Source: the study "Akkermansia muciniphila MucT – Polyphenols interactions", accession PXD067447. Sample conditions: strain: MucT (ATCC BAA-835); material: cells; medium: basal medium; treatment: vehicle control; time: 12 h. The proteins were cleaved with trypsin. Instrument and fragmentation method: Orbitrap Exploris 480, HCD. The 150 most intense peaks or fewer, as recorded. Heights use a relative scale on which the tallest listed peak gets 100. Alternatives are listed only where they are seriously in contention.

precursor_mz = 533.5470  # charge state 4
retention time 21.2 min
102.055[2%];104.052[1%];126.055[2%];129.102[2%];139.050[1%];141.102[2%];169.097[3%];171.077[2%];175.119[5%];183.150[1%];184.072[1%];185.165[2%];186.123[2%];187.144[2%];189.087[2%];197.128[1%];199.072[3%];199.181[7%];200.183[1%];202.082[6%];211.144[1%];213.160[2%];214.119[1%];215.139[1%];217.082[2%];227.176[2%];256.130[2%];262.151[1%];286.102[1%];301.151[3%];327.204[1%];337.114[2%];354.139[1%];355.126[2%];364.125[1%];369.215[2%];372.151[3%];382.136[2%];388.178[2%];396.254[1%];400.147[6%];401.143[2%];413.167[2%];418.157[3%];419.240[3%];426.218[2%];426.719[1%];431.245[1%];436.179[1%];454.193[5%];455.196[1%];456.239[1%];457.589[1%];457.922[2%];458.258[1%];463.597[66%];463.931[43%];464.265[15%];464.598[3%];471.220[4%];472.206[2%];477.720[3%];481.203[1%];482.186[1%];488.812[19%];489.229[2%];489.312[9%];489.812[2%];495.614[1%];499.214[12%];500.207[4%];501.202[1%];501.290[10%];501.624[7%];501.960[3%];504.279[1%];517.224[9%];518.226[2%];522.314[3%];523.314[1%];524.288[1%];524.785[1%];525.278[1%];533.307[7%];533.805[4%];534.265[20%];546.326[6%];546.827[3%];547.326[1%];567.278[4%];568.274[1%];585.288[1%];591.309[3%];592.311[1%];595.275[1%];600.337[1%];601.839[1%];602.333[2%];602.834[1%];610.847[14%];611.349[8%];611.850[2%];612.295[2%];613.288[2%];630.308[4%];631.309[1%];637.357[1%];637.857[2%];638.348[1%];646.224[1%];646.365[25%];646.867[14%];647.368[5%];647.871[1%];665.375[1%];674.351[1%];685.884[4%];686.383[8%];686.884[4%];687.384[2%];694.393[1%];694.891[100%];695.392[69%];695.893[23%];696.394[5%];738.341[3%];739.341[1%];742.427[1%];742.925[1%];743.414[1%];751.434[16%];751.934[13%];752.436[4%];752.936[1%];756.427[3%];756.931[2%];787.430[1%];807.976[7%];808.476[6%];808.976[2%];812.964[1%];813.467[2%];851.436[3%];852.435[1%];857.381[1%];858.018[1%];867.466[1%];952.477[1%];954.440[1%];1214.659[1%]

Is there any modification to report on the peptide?
No, none.

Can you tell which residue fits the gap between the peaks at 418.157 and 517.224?
Difference 99.067, in line with valine (V) (residue mass 99.068).

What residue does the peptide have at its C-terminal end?
Residue: arginine (R).

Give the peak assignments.
175.119 is y1, 522.314 is y4, 396.254 is y6^2, 488.812 is y8^2, 546.326 is y9^2, 610.847 is y10^2, 646.365 is y11^2, 431.245 is y11^3, 694.891 is y12^2, 463.597 is y12^3, 751.434 is y13^2, 501.290 is y13^3, 807.976 is y14^2, 217.082 is b2, 418.157 is b4, 517.224 is b5, 630.308 is b6, 601.839 is y10-18^2, 602.333 is y10-17^2, 637.357 is y11-18^2, 637.857 is y11-17^2, 685.884 is y12-18^2, 686.383 is y12-17^2, 742.427 is y13-18^2, 199.072 is b2-18, 286.102 is b3-18, 400.147 is b4-18, 499.214 is b5-18, 612.295 is b6-18, 613.288 is b6-17, 102.055 is a1, 189.087 is a2, 489.229 is a5, 141.102 is int(PA-28), 169.097 is int(PA), 183.150 is int(LP-28), 184.072 is int(SN-18), 185.165 is int(VI-28), 186.123 is int(GK), 199.181 is int(IL-28), 202.082 is int(SN), 211.144 is int(LP), 213.160 is int(VI), 214.119 is int(NV), 227.176 is int(IL), 301.151 is int(SNV), 327.204 is int(NVI), 413.167 is int(PAED), 200.183 is int(IL-28) iso1, 463.931 is y12^3 iso1, 464.265 is y12^3 iso2, 464.598 is y12^3 iso3, 489.312 is y8^2 iso1, 489.812 is y8^2 iso2, 501.624 is y13^3 iso1, 501.960 is y13^3 iso2, 518.226 is b5 iso1, 523.314 is y4 iso1, 546.827 is y9^2 iso1, 547.326 is y9^2 iso2, 602.834 is y10-17^2 iso1, 611.349 is y10^2 iso1, 611.850 is y10^2 iso2, 631.309 is b6 iso1, 646.867 is y11^2 iso1, 647.368 is y11^2 iso2, 647.871 is y11^2 iso3, 686.884 is y12-17^2 iso1, 687.384 is y12-17^2 iso2, 695.392 is y12^2 iso1, 695.893 is y12^2 iso2, 696.394 is y12^2 iso3, 742.925 is y13-18^2 iso1, 751.934 is y13^2 iso1, 752.436 is y13^2 iso2, 752.936 is y13^2 iso3, 808.476 is y14^2 iso1, 808.976 is y14^2 iso2

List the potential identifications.
- ESSNVILPAEDGKLRPHLR (prob. 99%)

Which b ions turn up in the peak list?
b2, b4, b5 and b6.

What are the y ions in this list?
y1, y4, y6, y8, y9, y10, y11, y12, y13 and y14.